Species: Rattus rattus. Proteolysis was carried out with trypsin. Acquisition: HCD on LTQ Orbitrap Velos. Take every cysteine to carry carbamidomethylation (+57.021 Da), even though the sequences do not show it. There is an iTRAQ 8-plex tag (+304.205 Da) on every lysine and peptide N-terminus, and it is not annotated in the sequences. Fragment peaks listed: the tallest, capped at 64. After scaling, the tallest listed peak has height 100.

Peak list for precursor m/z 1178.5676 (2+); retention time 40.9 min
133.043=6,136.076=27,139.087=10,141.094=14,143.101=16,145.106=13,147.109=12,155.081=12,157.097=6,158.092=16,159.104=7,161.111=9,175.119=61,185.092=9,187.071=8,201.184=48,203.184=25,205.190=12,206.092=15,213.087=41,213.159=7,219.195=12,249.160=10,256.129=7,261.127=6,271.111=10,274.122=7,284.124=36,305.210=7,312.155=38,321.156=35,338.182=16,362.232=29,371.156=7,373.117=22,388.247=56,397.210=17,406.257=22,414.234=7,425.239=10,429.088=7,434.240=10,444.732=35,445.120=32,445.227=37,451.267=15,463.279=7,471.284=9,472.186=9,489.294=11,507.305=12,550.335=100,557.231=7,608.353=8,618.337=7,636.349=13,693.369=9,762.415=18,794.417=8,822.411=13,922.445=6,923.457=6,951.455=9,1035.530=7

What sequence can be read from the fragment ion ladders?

Neutral mass 2355.121 Da (precursor m/z 1178.5676, 2+).

y ladder (C-terminus first), start = water + proton (19.018):
y1 175.119: +156.101 = R
y2 338.182: +163.063 = Y
y3 451.267: +113.085 = L/I
y4 550.335: +99.068 = V
y6 762.415: +212.080 = possibly D + P (order not shown)
y7 922.445: +160.030 = C(+57.02)
y8 1035.530: +113.085 = L/I
What is left from the last y ion to MH+: 1320.60 = residues not identified by this step

b-ion series, N-terminus onward, starting at 1.007 (a proton):
b1 406.257: +405.250 = T with the terminal +304.21
b2 507.305: +101.048 = T
b3 636.349: +129.044 = E
b4 693.369: +57.020 = G
b5 822.411: +129.042 = E
b6 951.455: +129.044 = E

The complement of y 1035.530 lies 370.15 from b 951.455: residues not identified by this step

Partial sequence: TTEGEE[gap 370.15]LC[gap 212.080]VLYR. Each L may be isoleucine.

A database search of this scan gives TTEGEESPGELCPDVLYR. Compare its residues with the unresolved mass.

Gap 370.15 -> SPGE (370.149)
Gap 212.080 -> PD (212.080)
Peptide mass: 2355.121 Da (calculated).

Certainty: near certain, 99%
Explained peaks: 175.119 is y1 +R | 338.182 is y2 +Y | 451.267 is y3 +L | 550.335 is y4 +V | 762.415 is y6 +PD | 922.445 is y7 +C | 1035.530 is y8 +L | 406.257 is b1 +T | 507.305 is b2 +T | 636.349 is b3 +E | 693.369 is b4 +G | 822.411 is b5 +E | 951.455 is b6 +E | 158.092 is y1-NH3 | 321.156 is y2-NH3 | 434.240 is y3-NH3 | 489.294 is b2-H2O | 618.337 is b3-H2O | 608.353 is a3 | 794.417 is a5 | 923.457 is a6 | 284.124 is internal PGE | 312.155 is internal PDV | 371.156 is internal ESPG | 373.117 is internal CPD | 397.210 is internal PGEL | 425.239 is internal PDVL | 472.186 is internal CPDV | 557.231 is internal PGELC | 133.043 is immonium C(cam) | 136.076 is immonium Y | 305.210 is whole tag